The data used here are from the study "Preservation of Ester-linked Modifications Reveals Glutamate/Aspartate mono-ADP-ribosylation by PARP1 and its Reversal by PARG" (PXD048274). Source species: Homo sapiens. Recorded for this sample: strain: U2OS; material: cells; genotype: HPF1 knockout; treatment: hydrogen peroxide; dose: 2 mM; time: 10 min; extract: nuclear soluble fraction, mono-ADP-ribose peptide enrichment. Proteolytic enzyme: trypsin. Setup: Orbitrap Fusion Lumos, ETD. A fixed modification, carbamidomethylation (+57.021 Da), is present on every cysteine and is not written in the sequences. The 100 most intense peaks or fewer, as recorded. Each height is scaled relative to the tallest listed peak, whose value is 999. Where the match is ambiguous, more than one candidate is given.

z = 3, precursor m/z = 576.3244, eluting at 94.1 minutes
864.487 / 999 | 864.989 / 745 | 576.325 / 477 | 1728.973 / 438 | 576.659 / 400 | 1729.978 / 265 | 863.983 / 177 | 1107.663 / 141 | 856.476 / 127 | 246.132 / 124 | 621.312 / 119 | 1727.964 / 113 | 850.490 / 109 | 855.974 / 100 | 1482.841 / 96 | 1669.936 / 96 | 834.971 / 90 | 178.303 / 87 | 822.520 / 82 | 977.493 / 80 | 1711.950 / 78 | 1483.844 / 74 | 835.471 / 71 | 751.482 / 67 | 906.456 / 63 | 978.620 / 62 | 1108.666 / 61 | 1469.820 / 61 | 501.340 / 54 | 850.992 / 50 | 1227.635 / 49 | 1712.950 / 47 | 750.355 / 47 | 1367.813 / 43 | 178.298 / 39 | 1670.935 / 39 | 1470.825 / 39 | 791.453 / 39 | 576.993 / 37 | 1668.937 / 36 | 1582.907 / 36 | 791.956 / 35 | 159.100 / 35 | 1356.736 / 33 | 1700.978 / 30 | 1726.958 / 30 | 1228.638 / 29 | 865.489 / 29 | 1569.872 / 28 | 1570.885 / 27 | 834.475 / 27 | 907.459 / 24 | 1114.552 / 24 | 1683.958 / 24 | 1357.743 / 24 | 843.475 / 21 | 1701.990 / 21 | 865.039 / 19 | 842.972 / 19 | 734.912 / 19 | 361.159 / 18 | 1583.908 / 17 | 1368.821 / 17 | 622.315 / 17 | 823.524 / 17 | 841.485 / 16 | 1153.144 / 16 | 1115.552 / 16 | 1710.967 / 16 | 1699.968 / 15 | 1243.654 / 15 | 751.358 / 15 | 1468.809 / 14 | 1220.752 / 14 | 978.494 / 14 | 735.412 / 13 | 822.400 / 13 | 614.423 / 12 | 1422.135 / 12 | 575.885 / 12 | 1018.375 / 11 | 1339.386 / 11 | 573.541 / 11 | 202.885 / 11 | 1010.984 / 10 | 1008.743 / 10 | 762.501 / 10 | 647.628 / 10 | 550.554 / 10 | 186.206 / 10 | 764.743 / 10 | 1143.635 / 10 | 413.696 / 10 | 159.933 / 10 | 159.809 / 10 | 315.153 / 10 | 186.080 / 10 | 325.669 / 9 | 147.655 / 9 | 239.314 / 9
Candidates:
#1 [Acetyl]-SILKIHAREIFDSR, probability 0.99
Matched intensity: 42%
Backbone bonds with an ion: 12 of 13
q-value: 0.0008
Protein: Alpha-enolase (ENO1, P06733)
Protein's organism: Homo sapiens
Precursor neutral mass: 1725.951 Da
Order not fixed by the main ion series: L3-K4
Fragment matches:
159.100 → z1
246.132 → z2
361.159 → z3
501.340 → c4
576.325 → parent+++
576.659 → parent+++ M+1
576.993 → parent+++ M+2
614.423 → c5
621.312 → z5
622.315 → z5+H
734.912 → z12++
735.412 → z12++ M+1
750.355 → z6
751.358 → z6+H
751.482 → c6
791.453 → z13++
791.956 → z13++ M+1
822.520 → c7
823.524 → c7 M+1
863.983 → parent++
906.456 → z7
907.459 → z7+H
977.493 → z8
978.494 → z8+H
978.620 → c8
1107.663 → c9
1108.666 → c9 M+1
1114.552 → z9
1115.552 → z9+H
1220.752 → c10
1227.635 → z10
1228.638 → z10+H
1243.654 → y10
1356.736 → z11+H
1357.743 → z11+H M+1
1367.813 → c11
1368.821 → c11 M+1
1468.809 → z12
1469.820 → z12+H
1470.825 → z12+H M+1
1482.841 → c12
1483.844 → c12 M+1
1569.872 → c13
1570.885 → c13 M+1
1582.907 → z13+H
1583.908 → z13+H M+1
1726.958 → parent